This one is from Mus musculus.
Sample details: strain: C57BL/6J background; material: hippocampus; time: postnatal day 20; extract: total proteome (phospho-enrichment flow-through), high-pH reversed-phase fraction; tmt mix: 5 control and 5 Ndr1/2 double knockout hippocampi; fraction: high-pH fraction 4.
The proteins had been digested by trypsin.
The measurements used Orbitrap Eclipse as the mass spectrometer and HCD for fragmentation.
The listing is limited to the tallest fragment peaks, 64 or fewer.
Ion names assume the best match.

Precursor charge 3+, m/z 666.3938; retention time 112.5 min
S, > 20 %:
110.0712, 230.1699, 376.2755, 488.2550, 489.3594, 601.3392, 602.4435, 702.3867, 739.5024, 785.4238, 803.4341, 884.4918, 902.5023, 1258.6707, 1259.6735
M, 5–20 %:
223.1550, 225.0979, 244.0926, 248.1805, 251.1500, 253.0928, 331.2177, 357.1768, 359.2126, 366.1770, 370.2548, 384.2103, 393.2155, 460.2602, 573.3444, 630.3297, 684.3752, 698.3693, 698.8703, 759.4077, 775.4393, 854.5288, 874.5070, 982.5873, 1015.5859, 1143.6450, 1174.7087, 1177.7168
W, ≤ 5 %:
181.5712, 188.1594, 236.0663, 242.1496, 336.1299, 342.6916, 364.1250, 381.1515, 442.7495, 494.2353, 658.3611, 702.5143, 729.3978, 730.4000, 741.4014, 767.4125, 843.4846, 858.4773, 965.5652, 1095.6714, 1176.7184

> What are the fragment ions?
489.3594 [y_2], 376.2755 [y_1], 110.0712 [H immonium], 602.4435 [y_3], 803.4341 [b_5], 230.1699 [intact tag], 488.2550 [b_2], 785.4238 [b_5-H2O], 902.5023 [b_6], 702.3867 [b_4], 601.3392 [b_3], 1259.6735 [b_9 iso1], 1258.6707 [b_9], 739.5024 [y_4], 884.4918 [b_6-H2O], 1015.5859 [b_7], 684.3752 [b_4-H2O], 359.2126 [b_1], 225.0979 [internal DH-CO], 253.0928 [internal DH], 854.5288 [y_5], 370.2548 [y_4++], 251.1500 [internal HL], 223.1550 [internal HL-CO], 874.5070 [a_6], 698.8703 [b_10++ iso1], 331.2177 [a_1], 573.3444 [a_3], 775.4393 [a_5], 460.2602 [a_2], 982.5873 [y_6], 366.1770 [internal DHL], 357.1768 [internal LQD], 1177.7168 [y_8-NH3], 698.3693 [b_10++], 244.0926 [internal QD], 1143.6450 [b_8], 965.5652 [y_6-NH3], 1095.6714 [y_7], 494.2353 [internal LQDH], 242.1496 [internal LQ], 381.1515 [internal QDH]

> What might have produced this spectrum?
[TMT6plex]-EEITTVLQDHLLK[TMT6plex]
Certainty: 99%

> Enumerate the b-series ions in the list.
b1, b2, b3, b4, b5, b6, b7, b8, b9 and b10.

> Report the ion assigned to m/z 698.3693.
The signal at m/z 698.3693 corresponds to b_10++, namely the first 10 residues (EEITTVLQDH), charge 2+.

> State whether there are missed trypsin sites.
Missed cleavages: none.